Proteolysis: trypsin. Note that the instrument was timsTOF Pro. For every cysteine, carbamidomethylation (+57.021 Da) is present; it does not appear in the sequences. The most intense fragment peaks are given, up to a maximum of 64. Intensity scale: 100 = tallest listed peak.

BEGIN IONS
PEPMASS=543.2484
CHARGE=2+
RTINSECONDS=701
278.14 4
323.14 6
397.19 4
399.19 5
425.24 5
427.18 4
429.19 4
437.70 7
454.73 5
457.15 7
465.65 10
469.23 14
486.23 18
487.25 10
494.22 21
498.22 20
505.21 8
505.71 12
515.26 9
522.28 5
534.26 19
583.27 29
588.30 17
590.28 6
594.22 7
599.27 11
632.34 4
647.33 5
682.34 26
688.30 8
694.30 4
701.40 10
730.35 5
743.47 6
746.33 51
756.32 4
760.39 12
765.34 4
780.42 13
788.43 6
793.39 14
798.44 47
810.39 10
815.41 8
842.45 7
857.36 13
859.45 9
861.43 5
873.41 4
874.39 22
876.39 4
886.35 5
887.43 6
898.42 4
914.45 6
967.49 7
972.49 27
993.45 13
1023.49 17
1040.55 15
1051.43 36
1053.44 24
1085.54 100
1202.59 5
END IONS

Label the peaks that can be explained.
469.23: y3
583.27: y4
746.33: y5
874.39: y6
437.70: y6++
486.23: y7++
682.34: y5-CH4SO
857.36: y6-NH3
429.19: y6-NH3++
323.14: b3-NH3
599.27: b5-H2O

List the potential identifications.
NPQYNFM[Oxidation]R
ID confidence: 99%
Other possibilities: none

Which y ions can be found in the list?
y3, y4, y5, y6 and y7.

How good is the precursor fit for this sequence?
Since the calculated m/z is 543.2453, the error works out to +5.7 ppm.

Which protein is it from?
ATP-binding Cassette (ABC) Superfamily (AM587_10006933, A0A0W8CEX8), residues 1093 to 1100 (not unique: other genes encoding it, 31).

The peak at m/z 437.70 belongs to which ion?
m/z 437.70 is identified as y6++, representing the last 6 residues (QYNFMR), charge 2+.